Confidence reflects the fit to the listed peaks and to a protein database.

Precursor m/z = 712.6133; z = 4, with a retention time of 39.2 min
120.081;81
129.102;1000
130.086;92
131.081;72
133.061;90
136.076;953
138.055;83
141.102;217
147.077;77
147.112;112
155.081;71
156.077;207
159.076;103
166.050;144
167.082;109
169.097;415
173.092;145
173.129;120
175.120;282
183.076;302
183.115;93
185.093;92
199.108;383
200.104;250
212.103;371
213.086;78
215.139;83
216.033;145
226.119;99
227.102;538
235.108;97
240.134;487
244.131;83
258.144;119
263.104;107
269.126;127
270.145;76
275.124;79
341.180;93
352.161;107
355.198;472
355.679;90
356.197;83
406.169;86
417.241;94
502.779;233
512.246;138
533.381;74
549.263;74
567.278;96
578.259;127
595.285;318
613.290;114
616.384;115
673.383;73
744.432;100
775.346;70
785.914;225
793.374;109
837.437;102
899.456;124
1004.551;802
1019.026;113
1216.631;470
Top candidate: AQPNGTAATPAAPEPEKPDPYQAKLER, 0.90
Modified residues: none
Molecular formula: C124H195N35O42
Precursor mass error: +1.5 ppm
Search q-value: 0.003
Observed mass: 2846.424 Da
Residues whose order the peaks leave open: A1-Q2, P3-E14, P15-K17, P18-D19, P20-Y21, A23-K24, L25-E26
Identified fragments: immonium Y at 136.076, y8 at 1004.551, int(PAA) at 240.134, int(PEK) at 355.198, y10 at 1216.631, b2-17 at 183.076, y1 at 175.120, b2 at 200.104, y8^2 at 502.779, y13^2 at 785.914, int(PNGTAA) at 512.246, int(PNG) at 269.126, y5 at 616.384, y6 at 744.432, int(TAA-18) at 226.119, int(PEKPD) at 567.278, y3 at 417.241, int(KPD) at 341.180, int(TAA) at 244.131, int(ATP) at 270.145

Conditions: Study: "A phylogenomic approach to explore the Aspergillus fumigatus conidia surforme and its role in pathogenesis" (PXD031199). Experimental condition: material: conidial surface peptides (trypsin shaving); medium: potato dextrose agar. Proteolysis was carried out with trypsin. Measured on Q Exactive HF.